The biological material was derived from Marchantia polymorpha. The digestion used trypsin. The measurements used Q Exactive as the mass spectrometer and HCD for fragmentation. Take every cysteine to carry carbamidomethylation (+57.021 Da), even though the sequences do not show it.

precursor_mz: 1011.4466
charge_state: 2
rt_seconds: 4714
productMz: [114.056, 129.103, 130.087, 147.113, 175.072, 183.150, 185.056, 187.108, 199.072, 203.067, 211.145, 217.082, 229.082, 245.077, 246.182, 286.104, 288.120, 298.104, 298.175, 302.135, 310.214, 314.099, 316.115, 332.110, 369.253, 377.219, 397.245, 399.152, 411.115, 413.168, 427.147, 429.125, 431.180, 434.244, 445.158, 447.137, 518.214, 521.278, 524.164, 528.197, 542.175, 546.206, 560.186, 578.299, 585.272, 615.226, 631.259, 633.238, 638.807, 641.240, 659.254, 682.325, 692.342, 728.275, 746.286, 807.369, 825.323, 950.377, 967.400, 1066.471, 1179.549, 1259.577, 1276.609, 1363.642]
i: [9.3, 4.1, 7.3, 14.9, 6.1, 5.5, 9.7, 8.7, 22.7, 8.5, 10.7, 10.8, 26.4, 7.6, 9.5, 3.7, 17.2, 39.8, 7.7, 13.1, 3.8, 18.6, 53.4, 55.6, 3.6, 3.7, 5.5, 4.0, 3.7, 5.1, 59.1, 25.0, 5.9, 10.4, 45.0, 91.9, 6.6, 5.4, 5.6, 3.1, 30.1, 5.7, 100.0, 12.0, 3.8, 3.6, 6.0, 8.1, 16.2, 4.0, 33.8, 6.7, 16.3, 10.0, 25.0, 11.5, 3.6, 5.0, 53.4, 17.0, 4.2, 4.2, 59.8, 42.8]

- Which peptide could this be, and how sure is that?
  1. [Acetyl]-ADSEDVSPLVCDNGSGMVK (99%)

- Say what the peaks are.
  {"b1": 114.056, "y1-H2O": 129.103, "y1-NH3": 130.087, "y1": 147.113, "internal DS-CO": 175.072, "internal PL-CO": 183.150, "internal DS-H2O": 185.056, "internal VS": 187.108, "internal SE-H2O": 199.072, "internal DS": 203.067, "internal PL": 211.145, "internal SE": 217.082, "b2": 229.082, "internal ED": 245.077, "y2": 246.182, "a3": 288.120, "b3-H2O": 298.104, "internal SPL": 298.175, "internal DVS": 302.135, "internal PLV": 310.214, "internal DSE-H2O": 314.099, "b3": 316.115, "internal DSE": 332.110, "y3": 377.219, "internal VSPL": 397.245, "b4-H2O": 427.147, "internal SEDV": 431.180, "y4": 434.244, "b4": 445.158, "internal DSED": 447.137, "y5": 521.278, "b5-H2O": 542.175, "b5": 560.186, "y6": 578.299, "internal PLVCD": 585.272, "a6": 631.259, "y12²⁺": 638.807, "b6-H2O": 641.240, "b6": 659.254, "y13²⁺": 682.325, "y7": 692.342, "b7-H2O": 728.275, "b7": 746.286, "y8": 807.369, "b8-H2O": 825.323, "y9-NH3": 950.377, "y9": 967.400, "y10": 1066.471, "y11": 1179.549, "y12-NH3": 1259.577, "y12": 1276.609, "y13": 1363.642}

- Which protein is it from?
  Actin (AXG93_763s1220, A0A176WPP5), residues 80 to 98; the same sequence is also encoded elsewhere (other genes: 1).